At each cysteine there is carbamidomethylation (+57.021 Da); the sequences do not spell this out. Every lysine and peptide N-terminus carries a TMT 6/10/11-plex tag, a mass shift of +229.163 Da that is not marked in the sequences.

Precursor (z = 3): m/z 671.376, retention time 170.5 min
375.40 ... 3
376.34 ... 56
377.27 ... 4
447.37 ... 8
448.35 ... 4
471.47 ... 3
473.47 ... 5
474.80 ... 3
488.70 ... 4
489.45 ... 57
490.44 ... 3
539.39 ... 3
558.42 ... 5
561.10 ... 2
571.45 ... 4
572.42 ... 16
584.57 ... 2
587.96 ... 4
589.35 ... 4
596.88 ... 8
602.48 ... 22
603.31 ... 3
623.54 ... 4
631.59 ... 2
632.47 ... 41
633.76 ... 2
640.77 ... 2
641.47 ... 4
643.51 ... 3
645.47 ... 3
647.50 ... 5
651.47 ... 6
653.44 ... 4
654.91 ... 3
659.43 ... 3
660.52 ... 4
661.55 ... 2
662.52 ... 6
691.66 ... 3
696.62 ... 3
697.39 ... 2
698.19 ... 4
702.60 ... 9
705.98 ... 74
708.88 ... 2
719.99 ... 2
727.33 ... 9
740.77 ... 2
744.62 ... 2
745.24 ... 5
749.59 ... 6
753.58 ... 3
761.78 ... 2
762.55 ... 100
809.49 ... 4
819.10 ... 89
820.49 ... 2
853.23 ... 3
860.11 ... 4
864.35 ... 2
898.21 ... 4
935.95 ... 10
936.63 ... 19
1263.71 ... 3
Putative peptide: VM[Oxidation]ISSNAEDAFLIK (confidence 0.99)
PTMs: oxidation on M2
Calculated monoisotopic mass: 2011.1066 Da
Protein match: DNA-directed RNA polymerase III subunit RPC2 (POLR3B, Q9NW08)
Residues: 869-882
Species: Homo sapiens
Observed mass: 2011.106 Da
Matched peaks: 376.34: y1, 377.27: y1 iso1, 474.80: b7++, 489.45: y2, 490.44: y2 iso1, 539.39: b8++, 571.45: b3-H2O, 572.42: b3-NH3, 589.35: b3, 596.88: b9++, 602.48: y3, 603.31: y3 iso1, 632.47: b10++, 705.98: b11++, 749.59: y4, 762.55: b12++, 819.10: b13++, 1263.71: b10

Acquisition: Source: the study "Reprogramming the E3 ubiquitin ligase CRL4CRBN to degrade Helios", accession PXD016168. The sample was taken from Homo sapiens. Sample details: run type: fraction series; strain: Jurkat; material: cells; health: T-cell acute lymphoblastic leukemia cell line; time: 4 hours; tmt channels: vehicle (DMSO) x3, ALV1 1 µM, ALV2 1 µM; fraction: 21. The protease used was trypsin. The spectra come from Orbitrap Fusion Lumos, and fragmentation was by CID. Fragments were measured at unit resolution, so match them within 0.5 m/z.